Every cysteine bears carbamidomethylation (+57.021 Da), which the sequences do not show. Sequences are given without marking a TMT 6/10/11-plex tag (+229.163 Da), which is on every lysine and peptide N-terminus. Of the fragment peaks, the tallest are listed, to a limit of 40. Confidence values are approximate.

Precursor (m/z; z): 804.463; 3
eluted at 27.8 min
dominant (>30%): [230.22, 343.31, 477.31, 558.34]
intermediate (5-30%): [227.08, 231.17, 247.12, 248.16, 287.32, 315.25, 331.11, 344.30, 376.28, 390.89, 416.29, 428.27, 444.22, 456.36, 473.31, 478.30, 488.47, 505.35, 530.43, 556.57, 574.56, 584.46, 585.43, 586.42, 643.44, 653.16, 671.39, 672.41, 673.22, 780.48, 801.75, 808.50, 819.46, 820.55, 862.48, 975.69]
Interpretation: LIQSHPESAEDLKEK
Match probability: 0.99
Mods: only the fixed ones
Molecular formula: C98[13C]12H182N23[15N]3O33
Theoretical neutral mass: 2410.3676 Da
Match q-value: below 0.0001
Organism: Mus musculus
Stretches of unproven order: P6-D11, L12-K13
Fragment assignments: 315.25 a1 | 343.31 b1 | 376.28 y1 | 428.27 a2 | 456.36 b2 | 488.47 y4^2 | 505.35 y2 | 556.57 a3 | 584.46 b3 | 585.43 b3+i | 643.44 a4 | 671.39 b4 | 672.41 b4+i | 780.48 a5 | 808.50 b5 | 975.69 y4

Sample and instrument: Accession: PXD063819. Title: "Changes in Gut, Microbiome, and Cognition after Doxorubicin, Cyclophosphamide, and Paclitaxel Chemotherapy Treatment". Species of origin: Mus musculus. Enzymatic digestion was performed using trypsin. The spectra were recorded on Orbitrap Eclipse. MS2 resolution: low (0.5 m/z tolerance).